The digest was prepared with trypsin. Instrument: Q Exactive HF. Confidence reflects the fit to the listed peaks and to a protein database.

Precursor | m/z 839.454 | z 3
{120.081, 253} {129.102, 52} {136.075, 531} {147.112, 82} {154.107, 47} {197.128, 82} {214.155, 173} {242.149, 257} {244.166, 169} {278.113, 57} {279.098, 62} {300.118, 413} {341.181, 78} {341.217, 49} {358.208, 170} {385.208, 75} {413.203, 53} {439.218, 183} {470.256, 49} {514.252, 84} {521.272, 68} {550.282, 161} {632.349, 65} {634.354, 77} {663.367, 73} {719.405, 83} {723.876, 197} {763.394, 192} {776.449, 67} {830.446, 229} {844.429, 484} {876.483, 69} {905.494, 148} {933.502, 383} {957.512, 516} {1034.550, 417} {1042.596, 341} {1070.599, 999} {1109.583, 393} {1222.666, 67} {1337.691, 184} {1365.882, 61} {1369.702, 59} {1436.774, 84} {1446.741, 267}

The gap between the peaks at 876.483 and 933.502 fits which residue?
A gap of 57.019 fits glycine (G), residue mass 57.021.

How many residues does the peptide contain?
Residues: 22.

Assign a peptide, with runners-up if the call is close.
RVQFTPDLLPSDITGIEIYNPK
Reliability: secure

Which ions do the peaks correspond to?
147.112 is y1+, 244.166 is y2+, 358.208 is y3+, 521.272 is y4+, 634.354 is y5+, 763.394 is y6+, 876.483 is y7+, 933.502 is y8+, 1034.550 is y9+, 1446.741 is y13+, 723.876 is y13++, 632.349 is b5+, 844.429 is b7+, 957.512 is b8+, 1070.599 is b9+, 1369.702 is b12+, 129.102 is y1-H2O+, 341.181 is y3-NH3+, 120.081 is b2-NH3++, 470.256 is b8-H2O++, 1042.596 is a9+, 278.113 is int YN, 300.118 is int PSD, 413.203 is int LPSD, 514.252 is int PSDIT, 136.075 is immonium Y

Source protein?
ATPase associated with various cellular activities, AAA_3 (NAMH_0439, B9L899, Nautilia profundicola), residues 72 to 93.